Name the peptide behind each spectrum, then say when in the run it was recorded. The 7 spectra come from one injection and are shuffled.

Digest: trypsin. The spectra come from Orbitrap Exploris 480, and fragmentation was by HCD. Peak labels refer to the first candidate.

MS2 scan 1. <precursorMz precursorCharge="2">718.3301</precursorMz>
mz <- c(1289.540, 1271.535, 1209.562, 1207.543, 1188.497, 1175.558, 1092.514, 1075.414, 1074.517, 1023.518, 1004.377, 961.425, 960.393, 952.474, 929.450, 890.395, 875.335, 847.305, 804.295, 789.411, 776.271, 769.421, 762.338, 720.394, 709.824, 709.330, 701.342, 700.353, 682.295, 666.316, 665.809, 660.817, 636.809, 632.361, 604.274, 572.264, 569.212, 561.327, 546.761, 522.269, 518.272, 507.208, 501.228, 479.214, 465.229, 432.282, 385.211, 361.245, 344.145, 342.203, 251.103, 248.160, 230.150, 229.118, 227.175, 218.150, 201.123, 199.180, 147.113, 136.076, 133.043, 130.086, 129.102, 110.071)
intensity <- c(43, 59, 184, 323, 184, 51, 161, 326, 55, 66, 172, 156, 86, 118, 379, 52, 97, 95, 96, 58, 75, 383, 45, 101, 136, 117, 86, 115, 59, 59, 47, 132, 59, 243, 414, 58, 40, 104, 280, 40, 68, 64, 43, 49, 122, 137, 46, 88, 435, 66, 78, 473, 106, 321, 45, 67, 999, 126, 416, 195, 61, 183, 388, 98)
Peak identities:
mz,ion
147.11,y1
248.16,y2
361.25,y3
432.28,y4
561.33,y5
632.36,y6
769.42,y7
385.21,y7++
929.45,y8
465.23,y8++
1092.51,y9
546.76,y9++
1207.54,y10
604.27,y10++
660.82,y11++
229.12,b2
344.15,b3
507.21,b4
804.30,b6
875.34,b7
1004.38,b8
1075.41,b9
1188.50,b10
1289.54,b11
129.10,y1-H2O
130.09,y1-NH3
230.15,y2-H2O
1271.54,b11-H2O
201.12,a2
479.21,a4
709.33,precursor-H2O++
110.07,H immonium
133.04,C(cam) immonium
136.08,Y immonium
Peptide: DIDYC[Carbamidomethyl]HAEALTK, confident, 99%
Recorded at 50.0 min

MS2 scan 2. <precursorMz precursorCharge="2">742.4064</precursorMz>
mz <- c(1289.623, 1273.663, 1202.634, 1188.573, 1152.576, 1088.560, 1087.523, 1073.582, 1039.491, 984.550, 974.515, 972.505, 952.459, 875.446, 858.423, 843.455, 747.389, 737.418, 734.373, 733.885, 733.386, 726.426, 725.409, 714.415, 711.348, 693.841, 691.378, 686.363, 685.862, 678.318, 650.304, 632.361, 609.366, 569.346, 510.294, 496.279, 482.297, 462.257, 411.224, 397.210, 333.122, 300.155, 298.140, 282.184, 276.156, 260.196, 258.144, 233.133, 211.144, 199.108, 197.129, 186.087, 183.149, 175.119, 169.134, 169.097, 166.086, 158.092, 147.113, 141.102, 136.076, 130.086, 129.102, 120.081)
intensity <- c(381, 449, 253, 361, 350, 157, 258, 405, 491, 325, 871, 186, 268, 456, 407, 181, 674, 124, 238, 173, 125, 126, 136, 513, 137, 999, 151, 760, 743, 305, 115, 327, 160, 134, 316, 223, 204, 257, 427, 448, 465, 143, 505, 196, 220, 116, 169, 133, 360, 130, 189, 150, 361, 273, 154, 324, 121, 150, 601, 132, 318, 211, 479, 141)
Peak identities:
mz,ion
147.11,y1
276.16,y2
462.26,y4
632.36,y6
747.39,y7
875.45,y8
974.52,y9
1073.58,y10
1202.63,y11
1273.66,y12
685.86,y13++
211.14,b2
282.18,b3
411.22,b4
510.29,b5
609.37,b6
737.42,b7
129.10,y1-H2O
130.09,y1-NH3
258.14,y2-H2O
858.42,y8-NH3
183.15,a2
482.30,a5
733.89,precursor-NH3++
141.10,int PA-CO
169.10,int PA
298.14,int PAE
300.16,int AEV
397.21,int PAEV
496.28,int PAEVV
686.36,y13++ isotope
Peptide: LPAEVVQN[Deamidated]GISVEK, confident, 99%
Recorded at 65.1 min

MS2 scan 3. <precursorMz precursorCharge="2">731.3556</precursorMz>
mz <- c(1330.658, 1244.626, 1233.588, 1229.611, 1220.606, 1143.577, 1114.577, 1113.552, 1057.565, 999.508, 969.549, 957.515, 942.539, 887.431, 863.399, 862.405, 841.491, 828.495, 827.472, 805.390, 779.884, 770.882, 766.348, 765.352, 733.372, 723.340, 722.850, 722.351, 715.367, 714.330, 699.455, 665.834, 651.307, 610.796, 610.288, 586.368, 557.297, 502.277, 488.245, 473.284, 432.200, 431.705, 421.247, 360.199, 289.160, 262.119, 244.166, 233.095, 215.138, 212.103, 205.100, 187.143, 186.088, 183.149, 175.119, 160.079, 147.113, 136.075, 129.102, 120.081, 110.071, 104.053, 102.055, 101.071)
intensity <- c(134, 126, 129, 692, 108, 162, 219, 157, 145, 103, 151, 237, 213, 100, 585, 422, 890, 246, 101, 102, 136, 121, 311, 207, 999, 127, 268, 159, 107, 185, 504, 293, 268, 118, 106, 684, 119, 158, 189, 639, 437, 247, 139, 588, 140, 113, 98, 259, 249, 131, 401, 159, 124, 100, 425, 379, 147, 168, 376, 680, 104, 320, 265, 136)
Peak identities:
mz,ion
175.12,y1
289.16,y2
360.20,y3
473.28,y4
586.37,y5
699.46,y6
828.50,y7
942.54,y8
1057.57,y9
1114.58,y10
1229.61,y11
1330.66,y12
665.83,y12++
233.10,b2
205.10,a2
722.35,precursor-H2O++
102.06,E immonium
104.05,M immonium
722.85,precursor-H2O++ isotope
Peptide: MTN[Deamidated]GDNEIIIANR, confident, 99%
Recorded at 60.7 min

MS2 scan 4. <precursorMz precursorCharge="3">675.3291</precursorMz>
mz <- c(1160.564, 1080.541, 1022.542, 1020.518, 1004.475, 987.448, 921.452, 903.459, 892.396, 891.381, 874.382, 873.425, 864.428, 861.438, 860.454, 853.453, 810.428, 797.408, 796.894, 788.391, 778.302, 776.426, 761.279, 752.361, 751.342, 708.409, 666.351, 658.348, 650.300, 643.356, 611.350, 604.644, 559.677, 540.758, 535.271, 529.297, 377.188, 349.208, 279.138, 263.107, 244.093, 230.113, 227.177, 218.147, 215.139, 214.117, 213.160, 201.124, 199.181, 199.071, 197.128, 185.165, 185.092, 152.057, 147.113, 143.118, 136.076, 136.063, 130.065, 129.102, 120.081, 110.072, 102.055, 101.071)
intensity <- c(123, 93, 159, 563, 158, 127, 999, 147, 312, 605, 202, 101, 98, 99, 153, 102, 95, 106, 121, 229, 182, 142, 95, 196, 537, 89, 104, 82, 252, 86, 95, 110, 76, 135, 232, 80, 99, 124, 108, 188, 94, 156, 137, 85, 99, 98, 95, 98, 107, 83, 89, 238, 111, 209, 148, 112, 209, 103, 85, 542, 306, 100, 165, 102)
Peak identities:
mz,ion
147.11,y1
349.21,y3
535.27,y5
650.30,y6
751.34,y7
864.43,y8
921.45,y9
1020.52,y10
244.09,b3
778.30,b7
891.38,b8
1004.48,b9
1160.56,b11
129.10,y1-H2O
761.28,b7-NH3
987.45,b9-NH3
185.17,int LV-CO
197.13,int LT-H2O
199.18,int LL-CO
213.16,int LV
215.14,int LT
227.18,int LL
101.07,Q immonium
102.06,E immonium
136.08,Y immonium
Peptide: N[Deamidated]GAQYENLLVGLTDGETTK, probable, 95%
Recorded at 107.6 min

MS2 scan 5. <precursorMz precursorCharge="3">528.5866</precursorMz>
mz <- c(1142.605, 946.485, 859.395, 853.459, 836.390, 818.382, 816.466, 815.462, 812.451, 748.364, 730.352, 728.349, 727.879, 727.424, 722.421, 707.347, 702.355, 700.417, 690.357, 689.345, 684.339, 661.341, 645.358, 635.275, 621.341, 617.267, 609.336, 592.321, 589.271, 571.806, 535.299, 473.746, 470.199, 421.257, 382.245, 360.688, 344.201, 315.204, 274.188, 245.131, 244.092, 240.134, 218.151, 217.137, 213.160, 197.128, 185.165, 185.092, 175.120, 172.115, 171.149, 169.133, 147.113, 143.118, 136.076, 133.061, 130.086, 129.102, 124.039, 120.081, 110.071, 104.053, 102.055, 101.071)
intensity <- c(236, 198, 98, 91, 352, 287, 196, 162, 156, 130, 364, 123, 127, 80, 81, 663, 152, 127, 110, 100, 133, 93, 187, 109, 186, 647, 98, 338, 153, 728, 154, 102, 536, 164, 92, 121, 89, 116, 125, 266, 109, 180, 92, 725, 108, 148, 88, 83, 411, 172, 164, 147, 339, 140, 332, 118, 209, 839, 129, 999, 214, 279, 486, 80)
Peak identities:
mz,ion
175.12,y1
274.19,y2
421.26,y3
535.30,y4
592.32,y5
707.35,y6
836.39,y7
684.34,y11++
635.28,b5
748.36,b6
818.38,y7-H2O
470.20,b4-H2O
617.27,b5-H2O
730.35,b6-H2O
859.40,b7-H2O
102.06,a1
120.08,F immonium
Peptide: ESDRFLEN[Deamidated]GNFVR, confident, 99%
Recorded at 61.7 min

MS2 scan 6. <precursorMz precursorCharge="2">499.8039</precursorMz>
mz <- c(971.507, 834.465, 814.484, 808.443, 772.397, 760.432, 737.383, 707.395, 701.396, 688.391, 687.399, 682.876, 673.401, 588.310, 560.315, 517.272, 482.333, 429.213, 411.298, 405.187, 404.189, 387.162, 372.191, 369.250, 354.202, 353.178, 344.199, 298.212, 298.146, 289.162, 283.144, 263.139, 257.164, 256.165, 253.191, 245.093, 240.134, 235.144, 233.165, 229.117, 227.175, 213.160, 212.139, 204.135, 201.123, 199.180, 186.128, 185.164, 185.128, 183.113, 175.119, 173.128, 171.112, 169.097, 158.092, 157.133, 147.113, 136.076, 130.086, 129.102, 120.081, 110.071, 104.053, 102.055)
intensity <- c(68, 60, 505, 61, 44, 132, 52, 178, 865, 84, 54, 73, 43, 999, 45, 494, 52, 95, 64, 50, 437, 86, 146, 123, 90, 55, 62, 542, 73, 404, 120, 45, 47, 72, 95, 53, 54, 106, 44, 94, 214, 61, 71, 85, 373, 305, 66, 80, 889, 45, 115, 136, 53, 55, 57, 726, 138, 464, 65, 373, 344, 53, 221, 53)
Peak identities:
mz,ion
175.12,y1
289.16,y3
404.19,y4
517.27,y5
588.31,y6
701.40,y7
814.48,y8
185.13,b2
298.21,b3
411.30,b4
482.33,b5
158.09,y1-NH3
387.16,y4-NH3
157.13,a2
199.18,int LL-CO
201.12,int IN[Deamidated]-CO
227.18,int LL
229.12,int IN[Deamidated]
Peptide: ALLLAIN[Deamidated]GGR, confident, 99%
Recorded at 76.9 min

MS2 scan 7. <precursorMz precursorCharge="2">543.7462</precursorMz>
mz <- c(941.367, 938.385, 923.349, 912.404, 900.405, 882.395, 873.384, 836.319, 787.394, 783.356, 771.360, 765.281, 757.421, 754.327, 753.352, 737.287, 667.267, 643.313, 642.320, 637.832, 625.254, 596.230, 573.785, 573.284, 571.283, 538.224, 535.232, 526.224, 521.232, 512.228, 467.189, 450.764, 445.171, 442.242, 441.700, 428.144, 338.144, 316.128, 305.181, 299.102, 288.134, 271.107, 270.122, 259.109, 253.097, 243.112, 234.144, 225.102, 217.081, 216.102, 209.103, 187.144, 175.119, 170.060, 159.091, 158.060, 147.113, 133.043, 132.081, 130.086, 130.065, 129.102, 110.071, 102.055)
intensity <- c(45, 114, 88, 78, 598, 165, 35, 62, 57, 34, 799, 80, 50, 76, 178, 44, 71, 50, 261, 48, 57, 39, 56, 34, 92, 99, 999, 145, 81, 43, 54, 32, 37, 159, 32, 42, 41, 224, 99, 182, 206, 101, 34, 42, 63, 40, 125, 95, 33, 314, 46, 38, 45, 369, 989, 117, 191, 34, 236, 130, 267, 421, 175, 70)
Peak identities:
mz,ion
147.11,y1
234.14,y2
305.18,y3
442.24,y4
571.28,y5
642.32,y6
771.36,y7
900.41,y8
316.13,b2
445.17,b3
129.10,y1-H2O
130.09,y1-NH3
753.35,y7-H2O
882.40,y8-H2O
441.70,y8-H2O++
288.13,a2
535.23,precursor-NH3++
209.10,int HA
338.14,int AEH
467.19,int EAEH
102.06,E immonium
110.07,H immonium
159.09,W immonium
Peptide: WEEAEHASK, confident, 99%
Recorded at 42.9 min